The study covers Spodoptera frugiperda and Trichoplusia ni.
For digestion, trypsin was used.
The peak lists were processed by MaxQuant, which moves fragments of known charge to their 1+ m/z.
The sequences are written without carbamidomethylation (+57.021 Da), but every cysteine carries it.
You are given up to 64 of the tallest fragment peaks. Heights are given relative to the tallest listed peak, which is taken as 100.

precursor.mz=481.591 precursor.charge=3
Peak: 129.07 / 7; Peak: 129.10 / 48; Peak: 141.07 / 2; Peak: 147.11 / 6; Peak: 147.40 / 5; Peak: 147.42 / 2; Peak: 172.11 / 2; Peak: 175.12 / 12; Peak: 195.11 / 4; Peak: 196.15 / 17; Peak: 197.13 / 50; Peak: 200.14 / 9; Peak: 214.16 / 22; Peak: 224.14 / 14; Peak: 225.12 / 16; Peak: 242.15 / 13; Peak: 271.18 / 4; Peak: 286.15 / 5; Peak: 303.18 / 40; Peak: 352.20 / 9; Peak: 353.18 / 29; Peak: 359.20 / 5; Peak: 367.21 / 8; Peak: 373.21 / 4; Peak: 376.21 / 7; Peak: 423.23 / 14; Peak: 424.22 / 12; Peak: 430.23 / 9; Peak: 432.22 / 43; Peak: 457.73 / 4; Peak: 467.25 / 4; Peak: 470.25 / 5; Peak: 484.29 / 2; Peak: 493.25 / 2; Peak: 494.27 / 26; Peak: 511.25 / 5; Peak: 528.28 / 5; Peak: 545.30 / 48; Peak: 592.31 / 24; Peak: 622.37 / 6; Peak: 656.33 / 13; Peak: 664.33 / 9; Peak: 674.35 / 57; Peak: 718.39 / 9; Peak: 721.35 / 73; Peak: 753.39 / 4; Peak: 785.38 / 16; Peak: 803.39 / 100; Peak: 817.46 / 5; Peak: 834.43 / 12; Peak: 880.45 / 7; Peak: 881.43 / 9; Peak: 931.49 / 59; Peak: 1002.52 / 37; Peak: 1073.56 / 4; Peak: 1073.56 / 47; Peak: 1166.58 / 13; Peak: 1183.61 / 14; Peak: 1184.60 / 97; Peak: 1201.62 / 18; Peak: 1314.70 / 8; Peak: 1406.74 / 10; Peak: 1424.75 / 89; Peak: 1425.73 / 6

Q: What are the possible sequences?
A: QLQAAKEELEQR
Posterior probability: 99%

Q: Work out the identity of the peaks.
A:
  175.12 y1
  303.18 y2
  432.22 y3
  545.30 y4
  674.35 y5
  803.39 y6
  931.49 y7
  1002.52 y8
  1073.56 y9
  1201.62 y10
  1314.70 y11
  242.15 b2
  286.15 y2-NH3
  528.28 y4-NH3
  656.33 y5-H2O
  785.38 y6-H2O
  457.73 y7-NH3 2+
  1183.61 y10-H2O
  1184.60 y10-NH3
  592.31 y10-H2O 2+
  224.14 b2-H2O
  225.12 b2-NH3
  352.20 b3-H2O
  353.18 b3-NH3
  423.23 b4-H2O
  424.22 b4-NH3
  494.27 b5-H2O
  622.37 b6-H2O
  376.21 b7-H2O 2+
  880.45 b8-H2O
  881.43 b8-NH3
  214.16 a2
  200.14 int AK
  271.18 int AAK

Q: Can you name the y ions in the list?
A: y1, y2, y3, y4, y5, y6, y7, y8, y9, y10 and y11.

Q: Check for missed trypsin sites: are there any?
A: 1 in total, after K6.

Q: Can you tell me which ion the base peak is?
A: You are looking at y6 at m/z 803.39, which corresponds to the last 6 residues (EELEQR), charge 1+.